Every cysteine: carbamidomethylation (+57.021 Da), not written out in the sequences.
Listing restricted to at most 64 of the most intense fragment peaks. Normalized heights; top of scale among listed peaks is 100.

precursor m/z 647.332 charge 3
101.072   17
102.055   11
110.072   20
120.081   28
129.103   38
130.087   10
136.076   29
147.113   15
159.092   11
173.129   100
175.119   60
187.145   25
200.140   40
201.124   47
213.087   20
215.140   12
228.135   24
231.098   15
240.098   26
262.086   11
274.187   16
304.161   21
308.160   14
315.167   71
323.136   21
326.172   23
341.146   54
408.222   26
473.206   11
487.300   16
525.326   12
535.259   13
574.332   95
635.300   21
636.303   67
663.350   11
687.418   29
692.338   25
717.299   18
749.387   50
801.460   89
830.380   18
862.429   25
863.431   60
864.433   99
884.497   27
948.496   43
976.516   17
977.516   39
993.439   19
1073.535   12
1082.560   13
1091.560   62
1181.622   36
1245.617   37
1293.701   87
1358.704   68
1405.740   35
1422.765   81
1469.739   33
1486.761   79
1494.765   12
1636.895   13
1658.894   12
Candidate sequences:
- [Gln->pyro-Glu]-QQTLQLYM[Oxidation]NQPAPPRR: secure
PTMs: cyclisation to pyroglutamate on the N-terminus and oxidation on M8; Formula: C84H134N26O25S; Monoisotopic mass: 1938.9734 Da; Share of listed intensity explained: 26%; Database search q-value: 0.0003; Residues the ladder does not order: Q1-Q2, M8-A12, P13-R15
Assigned peaks: 101.07: imm Q; 136.08: imm Y; 175.12: y1; 240.10: b2; 323.14: b3-H2O; 341.15: b3; 525.33: y4; 1082.56: y9; 1181.62: y10-CH4SO; 1245.62: y10; 1358.70: y11; 1422.77: y12-CH4SO; 1469.74: y12-NH3; 1486.76: y12; 1636.90: y14-CH4SO

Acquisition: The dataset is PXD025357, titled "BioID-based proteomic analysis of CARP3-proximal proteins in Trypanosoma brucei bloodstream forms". Source species: Trypanosoma brucei. Conditions of this sample: material: cells; time: bloodstream form. Protein digestion was performed with trypsin. The mass spectrometer was Q Exactive. Multiply charged fragments may be listed at their singly charged m/z, since the data were charge-deconvoluted.